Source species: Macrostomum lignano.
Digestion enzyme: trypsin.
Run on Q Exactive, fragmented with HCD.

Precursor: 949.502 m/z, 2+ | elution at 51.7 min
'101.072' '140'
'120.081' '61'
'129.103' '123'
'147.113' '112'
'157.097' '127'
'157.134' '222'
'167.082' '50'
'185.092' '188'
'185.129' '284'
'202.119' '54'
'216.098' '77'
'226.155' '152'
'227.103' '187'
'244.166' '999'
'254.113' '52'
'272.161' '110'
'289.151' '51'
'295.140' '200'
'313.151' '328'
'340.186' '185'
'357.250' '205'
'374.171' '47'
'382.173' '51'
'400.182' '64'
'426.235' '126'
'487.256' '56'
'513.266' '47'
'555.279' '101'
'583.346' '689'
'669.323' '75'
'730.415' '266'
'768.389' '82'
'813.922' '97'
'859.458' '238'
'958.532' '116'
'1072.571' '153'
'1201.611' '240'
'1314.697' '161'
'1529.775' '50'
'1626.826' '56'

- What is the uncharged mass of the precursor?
  By the relation M = (m/z − 1.00728) × 2, M is 1896.989 Da.

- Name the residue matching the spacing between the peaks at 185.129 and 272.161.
  The spacing of 87.032 matches serine (S), whose residue mass is 87.032.

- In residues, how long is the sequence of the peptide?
  17 residues.

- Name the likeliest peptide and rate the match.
  ALSPSQLENVEFPELPK (99%)

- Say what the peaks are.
  101.07 is immonium Q, 120.08 is immonium F, 129.10 is y1-H2O, 147.11 is y1, 157.10 is internal-SP-CO, 157.13 is a2, 167.08 is internal-SP-H2O, 185.09 is internal-SP, 185.13 is b2, 216.10 is internal-SQ, 226.16 is y2-H2O, 227.10 is internal-PE, 244.17 is y2, 272.16 is b3, 295.14 is internal-PSQ-H2O, 313.15 is internal-PSQ, 340.19 is internal-PEL, 357.25 is y3, 374.17 is internal-EFP, 400.18 is internal-SPSQ, 426.24 is internal-PSQL, 487.26 is internal-FPEL, 555.28 is internal-PSQLE, 583.35 is y5, 669.32 is internal-PSQLEN, 730.42 is y6, 813.92 is y14++, 859.46 is y7, 958.53 is y8, 1072.57 is y9, 1201.61 is y10, 1314.70 is y11, 1529.78 is y13, 1626.83 is y14

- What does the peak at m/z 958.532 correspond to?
  What appears at m/z 958.532 is y8, namely the last 8 residues (VEFPELPK), charge 1+.